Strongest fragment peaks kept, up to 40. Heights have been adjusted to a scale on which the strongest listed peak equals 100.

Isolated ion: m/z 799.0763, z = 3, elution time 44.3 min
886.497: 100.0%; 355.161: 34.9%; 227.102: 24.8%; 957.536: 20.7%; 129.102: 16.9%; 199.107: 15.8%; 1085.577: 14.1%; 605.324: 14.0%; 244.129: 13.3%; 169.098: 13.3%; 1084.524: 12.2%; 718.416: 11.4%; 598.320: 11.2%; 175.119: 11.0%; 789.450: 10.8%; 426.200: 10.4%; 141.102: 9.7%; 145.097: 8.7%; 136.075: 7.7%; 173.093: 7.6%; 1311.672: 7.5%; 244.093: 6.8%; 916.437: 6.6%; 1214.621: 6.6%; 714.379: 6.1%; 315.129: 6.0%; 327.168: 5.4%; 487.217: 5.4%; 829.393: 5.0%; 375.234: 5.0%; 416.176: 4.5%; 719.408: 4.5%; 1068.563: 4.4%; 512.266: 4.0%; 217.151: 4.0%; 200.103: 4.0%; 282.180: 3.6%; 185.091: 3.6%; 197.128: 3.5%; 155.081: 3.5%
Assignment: TANEAKVDSPAPEQAPAITEVTR
How sure: very high, 99%
PTMs: none | Formula: C101H167N29O38 | Share of listed intensity explained: 88% | Bonds covered: 16 of 22 | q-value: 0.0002 | Measured neutral mass: 2394.207 Da | Order taken from the database: T1-A2, N3-E4, K6-V7, P10-A11, T19-E20, V21-T22
Labelled peaks:
mz,ion
175.12,y1
375.23,y3
605.32,y5
718.42,y6
789.45,y7
886.50,y8
957.54,y9
1085.58,y10
1214.62,y11
1311.67,y12
173.09,b2
416.18,b4
487.22,b5
714.38,b7
829.39,b8
916.44,b9
1084.52,b11
244.13,y4-NH3^2
1068.56,y10-NH3
155.08,b2-H2O
145.10,a2
141.10,int PA-CO
169.10,int PA
185.09,int SP
199.11,int PE-CO
200.10,int QA
227.10,int PE
244.09,int NE
282.18,int PAI
315.13,int ANE
355.16,int PEQ
426.20,int APEQ

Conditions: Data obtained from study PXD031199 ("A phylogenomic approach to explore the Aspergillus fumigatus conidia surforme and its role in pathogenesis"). Experimental condition: material: conidial surface peptides (trypsin shaving); medium: potato dextrose agar. Protein digestion was performed with trypsin. Instrument = Q Exactive HF.